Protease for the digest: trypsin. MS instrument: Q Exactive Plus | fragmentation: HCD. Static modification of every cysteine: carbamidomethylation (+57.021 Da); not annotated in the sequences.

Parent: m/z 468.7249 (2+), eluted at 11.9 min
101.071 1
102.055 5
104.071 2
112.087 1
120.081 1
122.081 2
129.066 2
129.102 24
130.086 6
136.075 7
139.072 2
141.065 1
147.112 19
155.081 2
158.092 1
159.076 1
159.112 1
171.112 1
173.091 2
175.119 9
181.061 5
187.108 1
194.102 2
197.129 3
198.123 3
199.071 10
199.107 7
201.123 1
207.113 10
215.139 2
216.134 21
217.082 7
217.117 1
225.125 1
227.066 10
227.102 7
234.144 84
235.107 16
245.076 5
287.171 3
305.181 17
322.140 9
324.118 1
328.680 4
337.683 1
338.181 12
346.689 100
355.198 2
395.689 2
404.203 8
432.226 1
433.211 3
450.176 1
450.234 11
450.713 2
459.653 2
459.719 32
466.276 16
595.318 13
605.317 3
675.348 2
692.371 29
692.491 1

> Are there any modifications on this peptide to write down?
Modifications to report: none.

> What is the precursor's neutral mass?
A neutral mass of 935.435 Da follows from (m/z − 1.00728) × 2.

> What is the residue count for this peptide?
The peptide is 7 residues long.

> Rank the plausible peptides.
EDPEKYR (0.99)

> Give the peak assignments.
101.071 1 unassigned
102.055 5 a1
104.071 2 unassigned
112.087 1 imm. R-NH3
120.081 1 unassigned
122.081 2 unassigned
129.066 2 unassigned
129.102 24 unassigned
130.086 6 unassigned
136.075 7 imm. Y
139.072 2 unassigned
141.065 1 unassigned
147.112 19 unassigned
155.081 2 unassigned
158.092 1 y1-NH3
159.076 1 unassigned
159.112 1 unassigned
171.112 1 unassigned
173.091 2 unassigned
175.119 9 y1
181.061 5 unassigned
187.108 1 unassigned
194.102 2 unassigned
197.129 3 unassigned
198.123 3 unassigned
199.071 10 unassigned
199.107 7 internal PE-CO
201.123 1 unassigned
207.113 10 unassigned
215.139 2 unassigned
216.134 21 unassigned
217.082 7 a2
217.117 1 unassigned
225.125 1 unassigned
227.066 10 b2-H2O
227.102 7 internal PE
234.144 84 unassigned
235.107 16 unassigned
245.076 5 b2
287.171 3 unassigned
305.181 17 unassigned
322.140 9 unassigned
324.118 1 b3-H2O
328.680 4 unassigned
337.683 1 y5-H2O²⁺
338.181 12 y2
346.689 100 y5²⁺
355.198 2 internal PEK
395.689 2 y6-NH3²⁺
404.203 8 y6²⁺
432.226 1 unassigned
433.211 3 unassigned
450.176 1 unassigned
450.234 11 unassigned
450.713 2 unassigned
459.653 2 unassigned
459.719 32 parent-H2O²⁺
466.276 16 y3
595.318 13 y4
605.317 3 unassigned
675.348 2 y5-NH3
692.371 29 y5
692.491 1 unassigned

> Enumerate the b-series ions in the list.
b2.